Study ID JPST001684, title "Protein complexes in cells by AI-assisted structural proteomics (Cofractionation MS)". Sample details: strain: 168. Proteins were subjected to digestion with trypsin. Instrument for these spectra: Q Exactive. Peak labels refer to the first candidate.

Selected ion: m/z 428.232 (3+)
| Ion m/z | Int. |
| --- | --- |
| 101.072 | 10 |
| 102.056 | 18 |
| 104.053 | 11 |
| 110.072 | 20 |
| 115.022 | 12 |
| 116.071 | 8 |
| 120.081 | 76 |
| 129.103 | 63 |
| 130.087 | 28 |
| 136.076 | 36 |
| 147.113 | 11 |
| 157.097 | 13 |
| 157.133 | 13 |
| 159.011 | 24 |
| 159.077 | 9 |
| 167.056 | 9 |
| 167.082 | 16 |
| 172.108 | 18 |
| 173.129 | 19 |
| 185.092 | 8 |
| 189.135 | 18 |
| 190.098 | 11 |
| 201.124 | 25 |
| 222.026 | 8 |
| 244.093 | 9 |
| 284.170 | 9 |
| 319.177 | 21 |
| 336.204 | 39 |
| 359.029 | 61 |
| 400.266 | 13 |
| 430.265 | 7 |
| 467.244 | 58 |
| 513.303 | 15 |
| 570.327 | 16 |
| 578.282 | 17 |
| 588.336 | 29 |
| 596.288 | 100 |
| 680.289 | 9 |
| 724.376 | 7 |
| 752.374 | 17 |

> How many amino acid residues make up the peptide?
Residues: 11.

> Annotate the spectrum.
596.29	y4
120.08	F immonium
467.24	y3
336.20	y2
588.34	b6
201.12	int TV
319.18	y2-NH3
173.13	int TV-CO
189.14	y1
102.06	E immonium
172.11	y1-NH3
752.37	y6
578.28	y4-H2O
570.33	b6-H2O
513.30	b5-H2O
157.10	b3-H2O++
104.05	M immonium
159.08	int TG
430.27	b4

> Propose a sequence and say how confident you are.
KTTVTGVEMFR[Methyl]
Certainty: good

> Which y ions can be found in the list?
y1, y2, y3, y4 and y6.